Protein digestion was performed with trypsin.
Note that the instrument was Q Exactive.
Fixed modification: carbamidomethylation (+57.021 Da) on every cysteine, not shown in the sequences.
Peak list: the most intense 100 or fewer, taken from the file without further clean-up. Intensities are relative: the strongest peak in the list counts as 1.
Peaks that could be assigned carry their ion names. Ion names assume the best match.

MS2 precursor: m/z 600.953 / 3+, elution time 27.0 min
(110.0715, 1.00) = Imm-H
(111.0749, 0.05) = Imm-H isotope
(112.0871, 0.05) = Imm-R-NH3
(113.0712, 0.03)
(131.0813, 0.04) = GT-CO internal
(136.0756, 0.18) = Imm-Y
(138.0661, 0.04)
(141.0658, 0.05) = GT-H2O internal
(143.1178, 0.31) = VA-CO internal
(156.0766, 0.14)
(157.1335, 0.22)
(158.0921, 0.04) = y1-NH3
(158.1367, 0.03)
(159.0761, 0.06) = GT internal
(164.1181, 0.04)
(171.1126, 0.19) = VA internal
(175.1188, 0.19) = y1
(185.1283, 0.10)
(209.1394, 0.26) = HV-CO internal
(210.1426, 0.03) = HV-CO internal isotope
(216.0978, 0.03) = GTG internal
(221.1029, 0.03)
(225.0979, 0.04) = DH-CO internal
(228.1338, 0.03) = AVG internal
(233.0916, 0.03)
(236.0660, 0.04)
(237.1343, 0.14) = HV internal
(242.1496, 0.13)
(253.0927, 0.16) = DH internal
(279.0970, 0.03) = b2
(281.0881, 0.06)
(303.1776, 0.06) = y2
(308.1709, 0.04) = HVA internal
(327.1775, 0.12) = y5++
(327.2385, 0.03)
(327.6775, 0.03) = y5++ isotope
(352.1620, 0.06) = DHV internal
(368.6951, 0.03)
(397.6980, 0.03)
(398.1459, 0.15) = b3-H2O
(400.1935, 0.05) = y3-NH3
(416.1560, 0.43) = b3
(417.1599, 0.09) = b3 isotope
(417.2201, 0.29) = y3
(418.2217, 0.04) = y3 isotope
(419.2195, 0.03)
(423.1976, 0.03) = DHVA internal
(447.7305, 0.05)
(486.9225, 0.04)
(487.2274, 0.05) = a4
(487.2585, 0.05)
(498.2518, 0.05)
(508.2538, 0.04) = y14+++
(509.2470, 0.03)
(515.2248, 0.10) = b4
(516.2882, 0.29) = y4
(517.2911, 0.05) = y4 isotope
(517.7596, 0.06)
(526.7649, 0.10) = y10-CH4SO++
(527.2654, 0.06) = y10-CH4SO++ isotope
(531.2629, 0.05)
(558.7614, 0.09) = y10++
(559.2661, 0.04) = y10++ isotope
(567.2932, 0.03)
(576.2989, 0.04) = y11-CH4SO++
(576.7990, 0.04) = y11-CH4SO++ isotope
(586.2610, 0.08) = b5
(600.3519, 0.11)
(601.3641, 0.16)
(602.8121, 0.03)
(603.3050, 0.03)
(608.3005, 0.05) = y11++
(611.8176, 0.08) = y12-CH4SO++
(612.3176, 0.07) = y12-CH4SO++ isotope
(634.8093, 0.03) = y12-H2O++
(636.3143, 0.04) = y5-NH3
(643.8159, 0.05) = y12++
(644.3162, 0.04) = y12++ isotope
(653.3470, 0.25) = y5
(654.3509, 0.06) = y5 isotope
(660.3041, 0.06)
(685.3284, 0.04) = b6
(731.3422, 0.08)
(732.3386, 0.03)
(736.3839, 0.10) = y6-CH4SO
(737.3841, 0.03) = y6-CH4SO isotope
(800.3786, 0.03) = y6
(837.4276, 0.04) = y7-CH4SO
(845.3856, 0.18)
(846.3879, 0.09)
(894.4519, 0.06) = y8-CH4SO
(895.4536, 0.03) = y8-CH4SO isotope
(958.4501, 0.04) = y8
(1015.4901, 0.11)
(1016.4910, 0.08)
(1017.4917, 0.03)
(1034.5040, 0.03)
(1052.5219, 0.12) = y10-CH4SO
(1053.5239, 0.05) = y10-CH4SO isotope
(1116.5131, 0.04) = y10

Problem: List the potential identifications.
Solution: YDHVAVGTGTM(+15.99)HVNQR 0.99